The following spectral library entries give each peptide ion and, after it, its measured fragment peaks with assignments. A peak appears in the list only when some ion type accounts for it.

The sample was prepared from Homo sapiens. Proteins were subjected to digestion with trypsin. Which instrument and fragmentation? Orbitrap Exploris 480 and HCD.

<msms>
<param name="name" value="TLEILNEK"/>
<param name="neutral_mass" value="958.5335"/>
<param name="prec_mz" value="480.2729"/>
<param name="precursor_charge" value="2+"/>
<mz_array>129.102 130.086 147.113 187.144 197.129 215.139 344.182 390.198 503.283 616.366 727.397 745.409 858.492</mz_array>
<intensity_array>188 83 177 999 55 211 47 82 112 146 69 669 40</intensity_array>
<ion>"y_1-H2O" "y_1-NH3" "y_1" "a_2" "b_2-H2O" "b_2" "b_3" "y_3" "y_4" "y_5" "y_6-H2O" "y_6" "y_7"</ion>
</msms>
Est. probability: 0.99

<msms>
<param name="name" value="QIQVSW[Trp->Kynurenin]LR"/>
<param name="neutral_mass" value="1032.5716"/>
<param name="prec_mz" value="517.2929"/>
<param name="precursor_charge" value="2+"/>
<mz_array>175.119 214.155 224.139 225.123 242.150 288.203 352.198 353.182 370.209 387.716 451.266 452.251 461.251 478.278 508.288 565.309 664.378 774.426 775.409 792.436 905.521</mz_array>
<intensity_array>136 504 184 123 150 81 99 434 47 177 31 40 44 104 970 795 606 51 170 999 45</intensity_array>
<ion>"y_1" "a_2" "b_2-H2O" "b_2-NH3" "b_2" "y_2" "b_3-H2O" "b_3-NH3" "b_3" "y_6-H2O 2+" "b_4-H2O" "b_4-NH3" "y_3-NH3" "y_3" "parent-H2O 2+" "y_4" "y_5" "y_6-H2O" "y_6-NH3" "y_6" "y_7"</ion>
</msms>
Est. probability: 0.90